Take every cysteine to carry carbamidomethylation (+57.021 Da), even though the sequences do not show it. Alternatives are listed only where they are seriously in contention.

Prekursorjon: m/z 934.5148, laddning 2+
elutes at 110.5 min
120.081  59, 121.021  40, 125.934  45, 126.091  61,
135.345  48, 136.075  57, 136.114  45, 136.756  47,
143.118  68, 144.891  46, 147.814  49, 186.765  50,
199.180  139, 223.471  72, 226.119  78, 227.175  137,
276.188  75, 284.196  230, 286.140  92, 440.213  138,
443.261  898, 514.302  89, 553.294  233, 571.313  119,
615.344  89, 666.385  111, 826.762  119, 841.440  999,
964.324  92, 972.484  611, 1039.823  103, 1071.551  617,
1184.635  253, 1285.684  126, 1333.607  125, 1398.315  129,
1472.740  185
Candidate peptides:
1) LLGIDATIVMPETAPQAK, 99%
Calculated mass: 1867.0125 Da
Bond coverage: 10 of 17
Observed mass: 1867.015 Da
Order taken from the database: I4-A6, P11-E12, P15-K18
Ions assigned: y4 (443.261) | y5 +A (514.302) | y6 +T (615.344) | y8 +PE (841.440) | y9 +M (972.484) | y10 +V (1071.551) | y11 +I (1184.635) | y12 +T (1285.684) | b2 +LL (227.175) | b3 +G (284.196) | b7-H2O (666.385) | a2 (199.180) | int(PQ) (226.119) | int(GID) (286.140)

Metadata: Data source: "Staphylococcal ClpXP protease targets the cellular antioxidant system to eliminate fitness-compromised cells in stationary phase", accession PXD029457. Organism: Staphylococcus aureus. Digestion protease: trypsin. Data acquired on Orbitrap Fusion Lumos.